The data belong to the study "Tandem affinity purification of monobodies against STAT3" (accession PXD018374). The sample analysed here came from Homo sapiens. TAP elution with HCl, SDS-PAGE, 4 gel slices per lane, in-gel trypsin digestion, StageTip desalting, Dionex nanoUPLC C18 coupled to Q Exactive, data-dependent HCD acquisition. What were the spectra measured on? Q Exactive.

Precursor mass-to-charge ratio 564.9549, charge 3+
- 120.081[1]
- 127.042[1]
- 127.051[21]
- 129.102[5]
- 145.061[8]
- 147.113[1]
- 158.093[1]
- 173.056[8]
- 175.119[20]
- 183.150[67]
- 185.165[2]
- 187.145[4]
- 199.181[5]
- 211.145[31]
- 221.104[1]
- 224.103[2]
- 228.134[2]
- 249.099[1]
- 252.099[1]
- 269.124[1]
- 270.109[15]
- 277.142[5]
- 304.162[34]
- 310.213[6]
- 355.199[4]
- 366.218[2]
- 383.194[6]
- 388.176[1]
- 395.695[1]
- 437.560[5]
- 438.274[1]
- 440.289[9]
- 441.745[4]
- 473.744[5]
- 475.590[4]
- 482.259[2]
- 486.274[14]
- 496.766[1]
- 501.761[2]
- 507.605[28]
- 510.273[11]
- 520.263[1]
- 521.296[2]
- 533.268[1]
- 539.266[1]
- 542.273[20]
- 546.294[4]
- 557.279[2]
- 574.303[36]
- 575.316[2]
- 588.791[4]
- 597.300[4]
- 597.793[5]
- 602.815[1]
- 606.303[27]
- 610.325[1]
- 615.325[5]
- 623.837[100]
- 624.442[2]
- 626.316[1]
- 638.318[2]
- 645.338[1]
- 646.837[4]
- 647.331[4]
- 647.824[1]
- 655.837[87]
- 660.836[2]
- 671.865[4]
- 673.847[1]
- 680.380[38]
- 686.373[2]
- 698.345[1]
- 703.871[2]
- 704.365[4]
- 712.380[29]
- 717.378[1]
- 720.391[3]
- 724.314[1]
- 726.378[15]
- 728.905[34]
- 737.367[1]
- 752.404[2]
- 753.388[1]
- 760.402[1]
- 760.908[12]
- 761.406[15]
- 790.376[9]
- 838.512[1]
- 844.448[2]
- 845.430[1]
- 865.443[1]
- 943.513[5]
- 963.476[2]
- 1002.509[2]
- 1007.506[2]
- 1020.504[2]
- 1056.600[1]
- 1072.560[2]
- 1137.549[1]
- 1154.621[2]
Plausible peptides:
1) GDPIVQHRPM[+15.9949]LEER (confidence 99%)
Modifications: oxidation on M10
Elemental formula: C71H117N23O23S
Monoisotopic mass: 1691.8413 Da
Precursor error: +0.9 ppm
Intensity explained: 81%
Bond coverage: 10 of 13
Source protein: Signal transducer and activator of transcription 3 (STAT3, P40763)
Protein's organism: Homo sapiens
Observed mass: 1691.843 Da
Peak annotations:
145.061  a2
158.093  y1-NH3
173.056  b2
175.119  y1
183.150  int PI-CO
211.145  int PI
228.134  int VQ
252.099  b3-H2O
270.109  b3
304.162  y2
310.213  int PIV
355.199  a4
383.194  b4
395.695  y6^2+
438.274  int PIVQ
441.745  y7-CH4SO^2+
473.744  y7^2+
482.259  b5
507.605  y12^3+
510.273  y8-CH4SO^2+
521.296  int VQHR
533.268  y8-H2O^2+
542.273  y8^2+
546.294  y4
574.303  y9-CH4SO^2+
597.300  y9-H2O^2+
597.793  y9-NH3^2+
606.303  y9^2+
610.325  b6
623.837  y10-CH4SO^2+
646.837  y10-H2O^2+
647.331  y10-H2O^2+ isotope
647.824  y10-H2O^2+ 2nd isotope
655.837  y10^2+
680.380  y11-CH4SO^2+
703.871  y11-NH3^2+
712.380  y11^2+
726.378  y6-CH4SO
728.905  y12-CH4SO^2+
760.908  y12^2+
761.406  y12^2+ isotope
790.376  y6